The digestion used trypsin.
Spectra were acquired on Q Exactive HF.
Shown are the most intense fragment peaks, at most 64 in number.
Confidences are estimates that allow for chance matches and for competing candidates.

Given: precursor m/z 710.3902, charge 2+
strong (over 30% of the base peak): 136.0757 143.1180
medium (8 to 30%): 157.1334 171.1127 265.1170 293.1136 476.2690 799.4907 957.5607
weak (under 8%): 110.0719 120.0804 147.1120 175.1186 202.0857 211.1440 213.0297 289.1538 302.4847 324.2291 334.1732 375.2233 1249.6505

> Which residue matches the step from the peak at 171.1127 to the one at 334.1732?
The peaks are 163.0605 apart, matching tyrosine (Y) with residue mass 163.0633.

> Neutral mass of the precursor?
With 1.00728 as the proton mass, (m/z − 1.00728) × 2 = 1418.766 Da.

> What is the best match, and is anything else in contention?
AVYEGTPLLTVEK, probability 99%

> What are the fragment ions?
147.1120 is y1 | 375.2233 is y3 | 476.2690 is y4 | 799.4907 is y7 | 957.5607 is y9 | 1249.6505 is y11 | 171.1127 is b2 | 334.1732 is b3 | 143.1180 is a2 | 211.1440 is internal PL | 265.1170 is internal YE-CO | 293.1136 is internal YE | 324.2291 is internal PLL | 136.0757 is immonium Y

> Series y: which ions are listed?
y1, y3, y4, y7, y9 and y11.

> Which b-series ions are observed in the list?
b2 and b3.